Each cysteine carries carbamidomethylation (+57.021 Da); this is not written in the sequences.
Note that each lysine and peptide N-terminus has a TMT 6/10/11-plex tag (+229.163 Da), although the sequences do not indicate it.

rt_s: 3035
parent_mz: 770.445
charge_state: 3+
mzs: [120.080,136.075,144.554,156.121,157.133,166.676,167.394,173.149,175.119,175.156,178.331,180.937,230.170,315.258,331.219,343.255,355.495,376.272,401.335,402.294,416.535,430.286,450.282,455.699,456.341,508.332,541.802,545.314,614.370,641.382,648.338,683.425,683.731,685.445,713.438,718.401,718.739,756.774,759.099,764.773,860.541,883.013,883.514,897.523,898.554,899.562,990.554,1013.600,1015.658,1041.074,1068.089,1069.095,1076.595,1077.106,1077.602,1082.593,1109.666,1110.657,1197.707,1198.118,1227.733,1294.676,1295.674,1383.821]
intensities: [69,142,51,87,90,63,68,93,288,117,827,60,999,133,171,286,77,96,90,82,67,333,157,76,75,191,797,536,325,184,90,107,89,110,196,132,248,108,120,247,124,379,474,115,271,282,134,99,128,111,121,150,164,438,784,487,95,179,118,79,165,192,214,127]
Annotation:
y1 +R: 175.119
y7: 1082.593
y7^2: 541.802
y9 +PD: 1294.676
y11^2 +LK: 883.013
b1 +T: 331.219
b2 +V: 430.286
b3 +D: 545.314
b5 +LK: 1015.658
b5^2: 508.332
b7 +PD: 1227.733
b7^2: 614.370
a2: 402.294
p-NH3^3: 764.773
internal DLKP: 683.425
internal VDLK: 685.445
immonium Y: 136.075
whole tag: 230.170
y11^2 iso1: 883.514
y9 iso1: 1295.674
Best match: TVDLKPDWGKGYSR (prob. 90%)
PTMs: only the fixed ones | Molecular formula: C97[13C]12H172N23[15N]3O28 | Share of listed intensity explained: 47% | Protein's organism: Homo sapiens | Observed mass: 2308.313 Da

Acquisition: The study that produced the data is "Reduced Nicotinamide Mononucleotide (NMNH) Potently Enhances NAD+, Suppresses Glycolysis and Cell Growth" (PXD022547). The sample comes from Homo sapiens. Sample conditions: material: cultured cells. Protein cleavage by trypsin. The instrument was Orbitrap Fusion Lumos, and the fragmentation method was HCD.